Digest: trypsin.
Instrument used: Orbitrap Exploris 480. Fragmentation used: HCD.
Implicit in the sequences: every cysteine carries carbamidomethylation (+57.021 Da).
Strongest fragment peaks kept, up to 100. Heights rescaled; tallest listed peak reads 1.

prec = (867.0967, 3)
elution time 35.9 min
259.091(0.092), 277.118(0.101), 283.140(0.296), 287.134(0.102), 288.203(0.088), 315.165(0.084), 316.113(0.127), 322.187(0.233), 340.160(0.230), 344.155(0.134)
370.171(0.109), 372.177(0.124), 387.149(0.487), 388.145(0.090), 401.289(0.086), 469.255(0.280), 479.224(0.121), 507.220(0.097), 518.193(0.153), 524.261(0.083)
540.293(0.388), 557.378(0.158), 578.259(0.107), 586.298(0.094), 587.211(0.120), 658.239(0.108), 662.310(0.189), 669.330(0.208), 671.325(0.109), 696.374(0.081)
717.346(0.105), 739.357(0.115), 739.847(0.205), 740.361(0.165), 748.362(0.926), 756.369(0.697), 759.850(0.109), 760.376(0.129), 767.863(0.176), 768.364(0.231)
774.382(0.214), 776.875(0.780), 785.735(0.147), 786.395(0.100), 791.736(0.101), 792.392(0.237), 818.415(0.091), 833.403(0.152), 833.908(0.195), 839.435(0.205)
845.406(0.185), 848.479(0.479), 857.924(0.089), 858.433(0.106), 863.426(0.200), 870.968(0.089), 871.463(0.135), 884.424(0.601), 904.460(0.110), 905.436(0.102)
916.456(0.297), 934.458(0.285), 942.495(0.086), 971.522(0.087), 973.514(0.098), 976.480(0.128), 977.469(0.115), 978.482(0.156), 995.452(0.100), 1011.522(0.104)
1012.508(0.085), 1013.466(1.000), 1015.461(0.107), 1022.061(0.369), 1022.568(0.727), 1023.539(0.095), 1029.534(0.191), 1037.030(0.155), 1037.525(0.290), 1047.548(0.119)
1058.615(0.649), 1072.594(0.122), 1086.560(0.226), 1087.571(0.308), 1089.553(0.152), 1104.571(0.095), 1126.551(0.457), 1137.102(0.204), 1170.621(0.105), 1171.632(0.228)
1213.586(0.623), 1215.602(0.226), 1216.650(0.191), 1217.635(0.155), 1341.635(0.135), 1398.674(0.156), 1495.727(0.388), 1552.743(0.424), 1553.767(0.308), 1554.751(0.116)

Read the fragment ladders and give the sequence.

Neutral precursor mass: 2598.268 Da, from m/z 867.0967 at charge 3+.

The y ladder begins at 19.018 (water plus a proton) and is read from the C-terminus:
y2 322.187: +303.169 = a mass that would fit F + R
y3 469.255: +147.068 = F
y4 540.293: +71.038 = A
y5 669.330: +129.037 = E
y6 756.369: +87.039 = S
y7 884.424: +128.055 = Q
y8 1013.466: +129.042 = E
y9 1126.551: +113.085 = L/I
y10 1213.586: +87.035 = S
y11 1341.635: +128.049 = Q
y12 1398.674: +57.039 = G
y13 1495.727: +97.053 = P
y14 1552.743: +57.016 = G
Last y ion to whole peptide (MH+): 1046.53 = unidentified residues

b series (read from the N-terminus; start 1.007, a proton):
b ion 287.134: +286.127 = unidentified residues
b ion 344.155: +57.021 = G
b ion 507.220: +163.065 = Y
b ion 578.259: +71.039 = A
b ion 792.392: +214.133 = a mass that would fit L/I + T
b ion 863.426: +71.034 = A
b ion 934.458: +71.032 = A
b ion 1047.548: +113.090 = L/I
b ion 1104.571: +57.023 = G

Combined: <gap 286.127>GYA<gap 214.133>AALGPGQSLEQSEAF<gap 303.169>. These steps give only the mass of each gap. L = Leu or Ile.

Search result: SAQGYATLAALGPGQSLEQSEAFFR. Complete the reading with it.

Gap 286.127 -> SAQ (286.128)
Gap 214.133 -> TL (214.132)
Gap 303.169 -> FR (303.170)
Peptide mass: 2598.271 Da (calculated).

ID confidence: confident, 99%
Peak identities: PGQ internal at 283.140; b3 at 287.134; y2 at 322.187; GPGQ internal at 340.160; b4 at 344.155; y6-NH3++ at 370.171; y3 at 469.255; a5 at 479.224; b5 at 507.220; y4 at 540.293; b6 at 578.259; y11-H2O++ at 662.310; y5 at 669.330; y11++ at 671.325; y13-H2O++ at 739.357; y13-NH3++ at 739.847; y13++ at 748.362; y6 at 756.369; y14-H2O++ at 767.863; y14-NH3++ at 768.364; b8-H2O at 774.382; y14++ at 776.875; b8 at 792.392; y15++ at 833.403; y15++ isotope at 833.908; b9-H2O at 845.406; b9 at 863.426; y7 at 884.424; y17++ at 904.460; b10-H2O at 916.456; b10 at 934.458; y8-H2O at 995.452; y19++ at 1011.522; y8 at 1013.466; b11-H2O at 1029.534; b11 at 1047.548; b12-H2O at 1086.560; b12 at 1104.571; y9 at 1126.551; y10 at 1213.586; y11 at 1341.635; y12 at 1398.674; y13 at 1495.727; y14 at 1552.743